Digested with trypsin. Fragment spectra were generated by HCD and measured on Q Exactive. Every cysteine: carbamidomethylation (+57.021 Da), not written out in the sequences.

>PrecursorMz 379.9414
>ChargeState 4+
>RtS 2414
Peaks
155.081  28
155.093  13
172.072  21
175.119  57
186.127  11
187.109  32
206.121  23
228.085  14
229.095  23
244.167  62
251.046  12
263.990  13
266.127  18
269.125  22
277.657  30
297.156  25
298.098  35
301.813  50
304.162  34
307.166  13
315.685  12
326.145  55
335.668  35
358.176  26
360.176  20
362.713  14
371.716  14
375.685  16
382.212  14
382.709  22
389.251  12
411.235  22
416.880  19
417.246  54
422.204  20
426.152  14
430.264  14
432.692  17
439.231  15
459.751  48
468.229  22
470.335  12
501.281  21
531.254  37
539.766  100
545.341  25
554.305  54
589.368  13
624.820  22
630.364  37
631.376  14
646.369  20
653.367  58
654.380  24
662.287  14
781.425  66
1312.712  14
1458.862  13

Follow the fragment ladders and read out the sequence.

The precursor at m/z 379.9414, charge 4+, has a neutral mass of 1515.736 Da.

y series read C-terminus first; origin at water plus a proton (19.018):
y1 175.119: +156.101 = R
y2 304.162: +129.043 = E
y3 417.246: +113.084 = L/I
y4 554.305: +137.059 = H
y5 653.367: +99.062 = V
y6 781.425: +128.058 = Q
MH+ - last y ion: 735.32 = a gap (residues unknown)

b ladder (N-terminus first), start = proton (1.007):
b2 155.081: +154.074 = possibly G + P (order not shown)
b3 269.125: +114.044 = N
b4 326.145: +57.020 = G
b5 439.231: +113.086 = L/I

The complement of y 781.425 lies 297.10 from b 439.231: possibly C(+57.02) + H (order not shown)

Combined: <gap 154.074>NGL<gap 297.10>QVHLER. These steps give only the mass of each gap. Read L as L or I.

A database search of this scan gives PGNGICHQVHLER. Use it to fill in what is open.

PG weighs 154.074, for the gap of 154.074.
C[Carbamidomethyl]H weighs 297.090, for the gap of 297.10.
The peptide's calculated mass is 1515.736 Da.

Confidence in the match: high
Ion assignments:
155.081 → b2
172.072 → internal GN
175.119 → y1
229.095 → internal GNG
266.127 → internal HQ
269.125 → b3
277.657 → y4^2
298.098 → internal CH
304.162 → y2
326.145 → b4
360.176 → y8^3
375.685 → prec-17^4
382.212 → y6-18^2
382.709 → y6-17^2
411.235 → a5
416.880 → y10^3
417.246 → y3
422.204 → b5-17
426.152 → internal CHQ
432.692 → b8^2
439.231 → b5
459.751 → y7^2
531.254 → y8-17^2
539.766 → y8^2
554.305 → y4
624.820 → y10^2
653.367 → y5
781.425 → y6